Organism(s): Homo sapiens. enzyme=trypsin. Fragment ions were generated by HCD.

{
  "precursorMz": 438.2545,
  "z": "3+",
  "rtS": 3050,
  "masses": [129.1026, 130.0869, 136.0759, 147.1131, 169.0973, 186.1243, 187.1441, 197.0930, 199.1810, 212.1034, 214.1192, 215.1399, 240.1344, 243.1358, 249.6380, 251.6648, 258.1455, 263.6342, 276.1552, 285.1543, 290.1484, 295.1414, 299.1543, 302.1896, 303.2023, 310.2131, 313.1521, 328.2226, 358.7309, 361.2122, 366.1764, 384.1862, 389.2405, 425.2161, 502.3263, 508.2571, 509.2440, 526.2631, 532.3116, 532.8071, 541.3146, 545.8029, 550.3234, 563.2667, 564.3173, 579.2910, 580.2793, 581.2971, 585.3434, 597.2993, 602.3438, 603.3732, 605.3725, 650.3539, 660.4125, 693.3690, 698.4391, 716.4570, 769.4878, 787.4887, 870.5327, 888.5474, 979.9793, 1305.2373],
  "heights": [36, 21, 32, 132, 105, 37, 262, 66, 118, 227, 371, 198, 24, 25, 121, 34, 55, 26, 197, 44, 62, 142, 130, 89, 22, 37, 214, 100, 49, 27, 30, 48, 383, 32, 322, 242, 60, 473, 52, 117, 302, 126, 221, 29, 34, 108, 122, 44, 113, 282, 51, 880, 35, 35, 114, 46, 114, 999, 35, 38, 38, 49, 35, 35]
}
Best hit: VNPNTALTLLEK
Probability: 99%
Molecular formula: C58H101N15O19
Precursor mass error: +1.4 ppm
Protein match: Exocyst complex component 6 (EXOC6, Q8TAG9)
Location: 750-761
Species: Homo sapiens
Precursor neutral mass: 1311.742 Da
Residues whose order the peaks leave open: V1-N2, P3-N4
Fragment matches: y6 at 716.4570, y5 at 603.3732, b5 at 526.2631, y3 at 389.2405, b2 at 214.1192, y4 at 502.3263, y10-H2O^2 at 541.3146, b6 at 597.2993, int(LT-CO) at 187.1441, b5-H2O at 508.2571, int(NP) at 212.1034, y10^2 at 550.3234, int(PNT) at 313.1521, int(LT) at 215.1399, y2 at 276.1552, int(PNT-H2O) at 295.1414, y1 at 147.1131, b6-NH3 at 580.2793, y6-H2O at 698.4391, b6-H2O at 579.2910, int(LTL) at 328.2226, y5^2 at 302.1896, b2-NH3 at 197.0930, y2-H2O at 258.1455, y8 at 888.5474, y6^2 at 358.7309, int(PNTA) at 384.1862, y7 at 787.4887, y8-H2O at 870.5327, a2 at 186.1243, int(LTL-H2O) at 310.2131, y1-H2O at 129.1026, y7-H2O at 769.4878, y4^2 at 251.6648, b4 at 425.2161, int(LE) at 243.1358, y1-NH3 at 130.0869